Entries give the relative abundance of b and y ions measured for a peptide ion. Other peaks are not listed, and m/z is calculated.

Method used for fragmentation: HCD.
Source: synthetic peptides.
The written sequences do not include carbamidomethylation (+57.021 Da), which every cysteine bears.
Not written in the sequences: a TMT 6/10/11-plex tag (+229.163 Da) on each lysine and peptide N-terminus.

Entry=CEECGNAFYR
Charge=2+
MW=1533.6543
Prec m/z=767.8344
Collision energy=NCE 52
175.119 | 100 <y1>
338.182 | 15 <y2>
390.201 | 72 <b1>
485.251 | 5 <y3>
519.243 | 58 <b2>
556.288 | 6 <y4>
648.286 | 38 <b3>
727.352 | 3 <y6>
808.317 | 12 <b4>
865.338 | 12 <b5>
887.383 | 2 <y7>
979.381 | 12 <b6>

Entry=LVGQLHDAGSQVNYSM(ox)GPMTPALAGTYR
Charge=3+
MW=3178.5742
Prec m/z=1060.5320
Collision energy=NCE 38
175.119 | 24 <y1>
338.182 | 7 <y2>
343.254 | 30 <b1>
439.276 | 26 <b6 2+>
442.323 | 17 <b2>
496.251 | 17 <y4>
496.790 | 100 <b7 2+>
499.344 | 11 <b3>
532.309 | 41 <b8 2+>
560.819 | 46 <b9 2+>
567.289 | 25 <y5>
604.335 | 29 <b10 2+>
627.403 | 70 <b4>
668.365 | 48 <b11 2+>
680.373 | 8 <y6>
717.899 | 15 <b12 2+>
740.487 | 68 <b5>
751.410 | 7 <y7>
774.920 | 23 <b13 2+>
848.462 | 76 <y8>
856.452 | 9 <b14 2+>
877.546 | 16 <b6>
949.510 | 16 <y9>
992.573 | 27 <b7>
1063.610 | 6 <b8>
1120.631 | 5 <b9>
1250.612 | 8 <b22 2+>

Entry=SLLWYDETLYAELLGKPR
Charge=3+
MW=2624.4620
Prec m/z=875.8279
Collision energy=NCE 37
175.119 | 10 <y1>
272.172 | 27 <y2>
315.218 | 2 <y3 2+>
317.202 | 35 <b1>
343.729 | 7 <y4 2+>
400.271 | 8 <y5 2+>
430.286 | 53 <b2>
456.813 | 25 <y6 2+>
521.335 | 7 <y7 2+>
543.370 | 100 <b3>
556.853 | 12 <y8 2+>
629.430 | 5 <y3>
638.385 | 22 <y9 2+>
686.451 | 51 <y4>
694.927 | 8 <y10 2+>
729.450 | 81 <b4>
745.451 | 12 <y11 2+>
799.535 | 42 <y5>
809.972 | 20 <y12 2+>
867.485 | 11 <y13 2+>
892.513 | 38 <b5>
912.619 | 37 <y6>
949.017 | 16 <y14 2+>
1007.540 | 51 <b6>
1041.662 | 42 <y7>
1042.057 | 18 <y15 2+>
1098.599 | 7 <y16 2+>
1112.699 | 68 <y8>
1136.583 | 30 <b7>
1155.141 | 3 <y17 2+>
1177.656 | 4 <b16 2+>
1226.182 | 7 <b17 2+>
1237.630 | 39 <b8>
1275.762 | 56 <y9>
1350.714 | 16 <b9>
1388.846 | 16 <y10>
1489.894 | 9 <y11>
1513.778 | 4 <b10>
1584.815 | 2 <b11>
1618.937 | 5 <y12>
1713.857 | 4 <b12>
1733.964 | 7 <y13>
1897.027 | 6 <y14>

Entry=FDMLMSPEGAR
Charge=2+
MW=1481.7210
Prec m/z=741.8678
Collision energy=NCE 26
175.119 | 51 <y1>
303.178 | 73 <y3>
377.239 | 33 <b1>
492.266 | 100 <b2>
529.273 | 21 <y5>
616.305 | 24 <y6>
623.306 | 31 <b3>
736.390 | 46 <b4>
747.345 | 23 <y7>
860.429 | 20 <y8>
867.431 | 40 <b5>
954.463 | 59 <b6>
991.470 | 86 <y9>
1180.558 | 56 <b8>
1237.579 | 11 <b9>
1308.617 | 21 <b10>

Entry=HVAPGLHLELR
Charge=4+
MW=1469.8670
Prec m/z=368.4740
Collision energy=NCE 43
175.119 | 47 <y1>
184.118 | 29 <b1 2+>
233.652 | 3 <b2 2+>
269.171 | 3 <b3 2+>
288.203 | 47 <y2>
334.198 | 14 <y5 2+>
367.229 | 100 <b1>
417.246 | 12 <y3>
419.251 | 1 <y7 2+>
466.298 | 12 <b2>
530.330 | 22 <y4>
537.335 | 8 <b3>
667.389 | 10 <y5>
691.409 | 3 <b5>
780.473 | 2 <y6>
837.494 | 7 <y7>

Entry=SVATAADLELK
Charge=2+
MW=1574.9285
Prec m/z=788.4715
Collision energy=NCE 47
317.202 | 100 <b1>
376.276 | 39 <y1>
416.271 | 54 <b2>
487.308 | 51 <b3>
489.360 | 18 <y2>
588.355 | 34 <b4>
618.402 | 7 <y3>
659.393 | 17 <b5>
730.430 | 7 <b6>
731.486 | 8 <y4>
845.457 | 34 <b7>
917.551 | 2 <y6>
958.541 | 3 <b8>
988.588 | 2 <y7>
1087.583 | 2 <b9>